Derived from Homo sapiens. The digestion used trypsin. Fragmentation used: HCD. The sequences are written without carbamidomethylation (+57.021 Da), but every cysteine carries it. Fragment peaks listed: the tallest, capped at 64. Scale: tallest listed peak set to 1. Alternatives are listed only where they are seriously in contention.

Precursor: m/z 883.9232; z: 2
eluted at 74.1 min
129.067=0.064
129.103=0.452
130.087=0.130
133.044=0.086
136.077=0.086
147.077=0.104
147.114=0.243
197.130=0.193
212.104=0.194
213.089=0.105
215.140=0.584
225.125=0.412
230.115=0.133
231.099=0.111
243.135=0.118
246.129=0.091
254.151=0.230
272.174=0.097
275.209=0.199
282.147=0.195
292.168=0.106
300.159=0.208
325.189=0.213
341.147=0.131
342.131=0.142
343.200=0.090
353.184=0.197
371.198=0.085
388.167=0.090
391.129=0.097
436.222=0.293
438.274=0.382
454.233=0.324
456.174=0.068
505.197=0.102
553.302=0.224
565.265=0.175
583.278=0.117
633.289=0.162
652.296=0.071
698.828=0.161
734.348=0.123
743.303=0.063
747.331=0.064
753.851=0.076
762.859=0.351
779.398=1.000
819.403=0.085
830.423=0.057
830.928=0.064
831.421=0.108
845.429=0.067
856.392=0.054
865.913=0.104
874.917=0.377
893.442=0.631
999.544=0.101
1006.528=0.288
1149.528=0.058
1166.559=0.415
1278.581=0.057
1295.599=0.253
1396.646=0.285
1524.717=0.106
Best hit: ELGATECINPQ[+0.9840]DYKK (firm)
Monoisotopic mass: 1765.8193 Da
Cleavages seen: 13 of 14
Neutral mass: 1765.832 Da
Stretches of unproven order: P10-Q11
Peak identities:
- 129.067: internal GA
- 129.103: y1-H2O
- 130.087: y1-NH3
- 133.044: immonium C(cam)
- 136.077: immonium Y
- 147.114: y1
- 212.104: internal NP
- 213.089: internal TE-H2O
- 215.140: a2
- 225.125: b2-H2O
- 230.115: internal GAT
- 231.099: internal TE
- 243.135: b2
- 275.209: y2
- 282.147: b3-H2O
- 292.168: internal YK
- 300.159: b3
- 325.189: internal INP
- 341.147: internal NPQ[+0.9840]
- 342.131: internal PQ[+0.9840]D
- 343.200: a4
- 353.184: b4-H2O
- 371.198: b4
- 388.167: internal CIN
- 391.129: internal TEC
- 438.274: y3
- 454.233: b5-H2O
- 456.174: internal NPQ[+0.9840]D
- 505.197: internal PQ[+0.9840]DY
- 553.302: y4
- 583.278: b6-H2O
- 633.289: internal PQ[+0.9840]DYK
- 698.828: y11^2+
- 734.348: y12^2+
- 743.303: b7-H2O
- 753.851: y13-H2O^2+
- 762.859: y13^2+
- 779.398: y6
- 819.403: y14^2+
- 856.392: b8-H2O
- 874.917: parent-H2O^2+
- 893.442: y7
- 1006.528: y8
- 1149.528: y9-NH3
- 1166.559: y9
- 1278.581: y10-NH3
- 1295.599: y10
- 1396.646: y11
- 1524.717: y13